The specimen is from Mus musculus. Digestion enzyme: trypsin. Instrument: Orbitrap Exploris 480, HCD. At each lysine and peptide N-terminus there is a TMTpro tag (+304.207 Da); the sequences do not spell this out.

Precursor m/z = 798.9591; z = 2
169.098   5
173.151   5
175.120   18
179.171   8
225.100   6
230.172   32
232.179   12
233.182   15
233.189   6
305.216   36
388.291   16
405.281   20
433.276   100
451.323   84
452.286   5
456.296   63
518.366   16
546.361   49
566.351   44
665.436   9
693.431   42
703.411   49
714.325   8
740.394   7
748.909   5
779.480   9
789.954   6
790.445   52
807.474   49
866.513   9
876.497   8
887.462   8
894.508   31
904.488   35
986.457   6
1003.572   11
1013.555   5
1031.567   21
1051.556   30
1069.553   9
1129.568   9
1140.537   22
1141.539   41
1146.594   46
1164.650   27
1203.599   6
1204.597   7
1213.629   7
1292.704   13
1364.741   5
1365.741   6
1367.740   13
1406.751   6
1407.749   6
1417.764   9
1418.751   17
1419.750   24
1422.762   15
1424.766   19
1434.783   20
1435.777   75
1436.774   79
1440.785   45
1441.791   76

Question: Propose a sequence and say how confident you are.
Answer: {"QLFNSHDK": "very strong, 99%"}

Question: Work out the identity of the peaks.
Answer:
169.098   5 [unassigned]
173.151   5 [unassigned]
175.120   18 [unassigned]
179.171   8 [unassigned]
225.100   6 [int(SH)]
230.172   32 [unassigned]
232.179   12 [unassigned]
233.182   15 [unassigned]
233.189   6 [unassigned]
305.216   36 [tag ion]
388.291   16 [unassigned]
405.281   20 [a1]
433.276   100 [b1]
451.323   84 [y1]
452.286   5 [unassigned]
456.296   63 [unassigned]
518.366   16 [a2]
546.361   49 [b2]
566.351   44 [y2]
665.436   9 [a3]
693.431   42 [b3]
703.411   49 [y3]
714.325   8 [unassigned]
740.394   7 [unassigned]
748.909   5 [unassigned]
779.480   9 [a4]
789.954   6 [prec-H2O(2+)]
790.445   52 [y4]
807.474   49 [b4]
866.513   9 [a5]
876.497   8 [b5-H2O]
887.462   8 [y5-NH3]
894.508   31 [b5]
904.488   35 [y5]
986.457   6 [unassigned]
1003.572   11 [a6]
1013.555   5 [b6-H2O]
1031.567   21 [b6]
1051.556   30 [y6]
1069.553   9 [unassigned]
1129.568   9 [b7-NH3]
1140.537   22 [unassigned]
1141.539   41 [unassigned]
1146.594   46 [b7]
1164.650   27 [y7]
1203.599   6 [unassigned]
1204.597   7 [unassigned]
1213.629   7 [unassigned]
1292.704   13 [unassigned]
1364.741   5 [unassigned]
1365.741   6 [unassigned]
1367.740   13 [unassigned]
1406.751   6 [unassigned]
1407.749   6 [unassigned]
1417.764   9 [unassigned]
1418.751   17 [unassigned]
1419.750   24 [unassigned]
1422.762   15 [unassigned]
1424.766   19 [unassigned]
1434.783   20 [unassigned]
1435.777   75 [unassigned]
1436.774   79 [unassigned]
1440.785   45 [unassigned]
1441.791   76 [unassigned]

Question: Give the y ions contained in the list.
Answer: y1, y2, y3, y4, y5, y6 and y7.

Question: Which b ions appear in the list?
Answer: b1, b2, b3, b4, b5, b6 and b7.

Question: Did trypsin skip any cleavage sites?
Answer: No.

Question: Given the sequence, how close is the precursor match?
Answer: Using the theoretical m/z of 798.9531, one obtains an error of +7.5 ppm.